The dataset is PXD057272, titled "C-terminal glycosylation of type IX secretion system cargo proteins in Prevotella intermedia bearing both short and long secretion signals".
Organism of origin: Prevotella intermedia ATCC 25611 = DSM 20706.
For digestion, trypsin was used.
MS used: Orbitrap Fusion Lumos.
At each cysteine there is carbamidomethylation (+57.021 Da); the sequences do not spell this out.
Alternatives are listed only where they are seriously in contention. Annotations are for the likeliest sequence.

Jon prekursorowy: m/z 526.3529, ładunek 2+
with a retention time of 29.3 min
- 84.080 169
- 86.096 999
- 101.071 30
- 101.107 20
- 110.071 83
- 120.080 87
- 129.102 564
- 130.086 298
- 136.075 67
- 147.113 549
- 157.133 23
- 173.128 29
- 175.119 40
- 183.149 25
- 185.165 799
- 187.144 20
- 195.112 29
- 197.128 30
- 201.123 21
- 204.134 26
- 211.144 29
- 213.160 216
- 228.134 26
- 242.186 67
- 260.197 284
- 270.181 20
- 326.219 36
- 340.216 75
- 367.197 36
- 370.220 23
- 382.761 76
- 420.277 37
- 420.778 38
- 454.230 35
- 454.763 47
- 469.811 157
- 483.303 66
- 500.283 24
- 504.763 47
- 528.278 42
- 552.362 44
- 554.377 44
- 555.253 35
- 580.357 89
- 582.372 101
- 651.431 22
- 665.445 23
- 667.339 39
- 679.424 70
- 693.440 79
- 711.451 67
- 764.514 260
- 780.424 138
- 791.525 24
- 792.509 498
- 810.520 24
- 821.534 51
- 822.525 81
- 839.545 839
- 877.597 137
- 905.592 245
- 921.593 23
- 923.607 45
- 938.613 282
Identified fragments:
  147.113 y1 +K
  260.197 y2 +L
  839.545 y8
  420.277 y8^2
  938.613 y9 +V
  469.811 y9^2
  213.160 b2 +IV
  270.181 b3 +G
  483.303 b5 +GR
  582.372 b6 +V
  679.424 b7 +P
  340.216 b7^2
  792.509 b8 +I
  905.592 b9 +L
  129.102 y1-H2O
  130.086 y1-NH3
  822.525 y8-NH3
  921.593 y9-NH3
  185.165 a2
  242.186 a3
  554.377 a6
  651.431 a7
  764.514 a8
  877.597 a9
  183.149 internal PI-CO
  197.128 internal VP
  211.144 internal PI
  370.220 internal VGGR
  84.080 immonium K-NH3
  86.096 immonium L/I
  101.107 immonium K
  420.778 y8^2 iso1
What it could be:
  IVGGRVPILK 99%
PTMs: none
Chemical formula: C49H90N14O11
Calculated monoisotopic mass: 1050.6913 Da
Precursor error: -0.1 ppm
Intensity explained: 83%
Bonds covered: 8 of 9
Residues whose order the peaks leave open: G4-R5